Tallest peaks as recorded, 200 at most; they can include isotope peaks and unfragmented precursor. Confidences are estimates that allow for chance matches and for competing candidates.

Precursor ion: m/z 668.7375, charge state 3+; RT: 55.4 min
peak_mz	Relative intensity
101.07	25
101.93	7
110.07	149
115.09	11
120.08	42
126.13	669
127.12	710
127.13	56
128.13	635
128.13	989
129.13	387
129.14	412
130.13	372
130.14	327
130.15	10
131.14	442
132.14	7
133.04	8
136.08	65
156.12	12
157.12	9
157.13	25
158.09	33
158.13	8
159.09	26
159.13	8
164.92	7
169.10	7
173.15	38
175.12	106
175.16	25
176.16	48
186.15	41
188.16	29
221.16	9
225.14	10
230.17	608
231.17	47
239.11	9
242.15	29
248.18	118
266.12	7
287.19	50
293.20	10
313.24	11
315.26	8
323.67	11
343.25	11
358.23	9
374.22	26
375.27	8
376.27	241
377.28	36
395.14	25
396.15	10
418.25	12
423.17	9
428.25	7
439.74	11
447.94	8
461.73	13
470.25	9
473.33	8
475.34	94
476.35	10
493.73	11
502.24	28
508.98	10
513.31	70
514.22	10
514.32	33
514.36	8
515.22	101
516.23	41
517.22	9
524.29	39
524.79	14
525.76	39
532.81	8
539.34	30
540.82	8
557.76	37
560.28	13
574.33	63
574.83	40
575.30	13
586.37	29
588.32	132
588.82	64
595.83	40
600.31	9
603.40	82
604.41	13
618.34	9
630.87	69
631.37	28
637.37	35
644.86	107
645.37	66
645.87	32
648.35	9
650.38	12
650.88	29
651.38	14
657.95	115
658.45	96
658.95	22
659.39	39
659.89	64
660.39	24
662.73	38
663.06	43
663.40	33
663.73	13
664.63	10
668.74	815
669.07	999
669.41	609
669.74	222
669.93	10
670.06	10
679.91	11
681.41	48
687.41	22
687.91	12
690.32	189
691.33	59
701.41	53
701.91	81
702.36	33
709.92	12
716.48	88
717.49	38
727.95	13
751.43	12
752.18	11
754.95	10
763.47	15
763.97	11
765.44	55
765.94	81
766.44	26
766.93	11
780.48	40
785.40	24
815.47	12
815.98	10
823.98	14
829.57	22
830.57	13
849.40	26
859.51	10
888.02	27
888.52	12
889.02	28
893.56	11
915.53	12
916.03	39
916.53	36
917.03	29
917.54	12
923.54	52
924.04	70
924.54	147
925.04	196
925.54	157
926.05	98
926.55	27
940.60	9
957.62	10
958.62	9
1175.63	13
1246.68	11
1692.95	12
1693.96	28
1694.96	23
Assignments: 376.27 = y1 +K[+229.1629], 475.34 = y2 +V, 603.40 = y3 +Q, 716.48 = y4 +L, 829.57 = y5 +L, 957.62 = y6 +Q, 657.95 = y7^2 +K[+229.1629], 859.51 = y11^2, 287.19 = b1 +[+229.1629]-G, 374.22 = b2 +S, 575.30 = b4 +SN, 690.32 = b5 +D, 524.29 = b6^2 +K[+229.1629], 1175.63 = b7 +Q, 588.32 = b7^2, 644.86 = b8^2 +L, 701.41 = b9^2 +L, 765.44 = b10^2 +Q, 586.37 = y3-NH3, 940.60 = y6-NH3, 662.73 = p-H2O^3, 668.74 = p^3, 101.07 = immonium Q, 230.17 = tag ion, 126.13 = reporter ion, 127.12 = reporter ion, 127.13 = reporter ion, 128.13 = reporter ion, 128.13 = reporter ion, 129.13 = reporter ion, 129.14 = reporter ion, 130.13 = reporter ion, 130.14 = reporter ion, 130.15 = reporter ion, 131.14 = reporter ion, 132.14 = reporter ion iso1, 231.17 = tag ion iso1, 377.28 = y1 iso1, 476.35 = y2 iso1, 524.79 = b6^2 iso1, 588.82 = b7^2 iso1, 604.41 = y3 iso1, 645.37 = b8^2 iso1, 645.87 = b8^2 iso2, 658.45 = y7^2 iso1, 658.95 = y7^2 iso2, 663.06 = p-H2O^3 iso1, 663.40 = p-H2O^3 iso2, 663.73 = p-H2O^3 iso3, 669.07 = p^3 iso1, 669.41 = p^3 iso2, 669.74 = p^3 iso3, 691.33 = b5 iso1, 701.91 = b9^2 iso1, 717.49 = y4 iso1, 765.94 = b10^2 iso1, 766.44 = b10^2 iso2, 830.57 = y5 iso1, 958.62 = y6 iso1
Candidate: [+229.1629]-GSSNDK[+229.1629]QLLQVK[+229.1629]
Probability: 0.99
Lower-ranked matches: none found
PTMs: a TMT 6/10/11-plex tag on the N-terminus, a TMT 6/10/11-plex tag on K6 and a TMT 6/10/11-plex tag on K12; Elemental formula: C79[13C]12H157N20[15N]3O26; Calculated mass: 2003.1984 Da; Precursor mass error: -3.8 ppm; Explained intensity: 75%; Backbone bonds with an ion: 10 of 11; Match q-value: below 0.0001; From protein: Box C/D snoRNA protein 1 (Znhit6, Q3UFB2); Location: 438-449; Observed mass: 2003.191 Da

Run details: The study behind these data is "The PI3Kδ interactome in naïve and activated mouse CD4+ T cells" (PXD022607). The sample is from Mus musculus. enzyme=trypsin. Instrument used: Q Exactive Plus. Fragmentation used: HCD.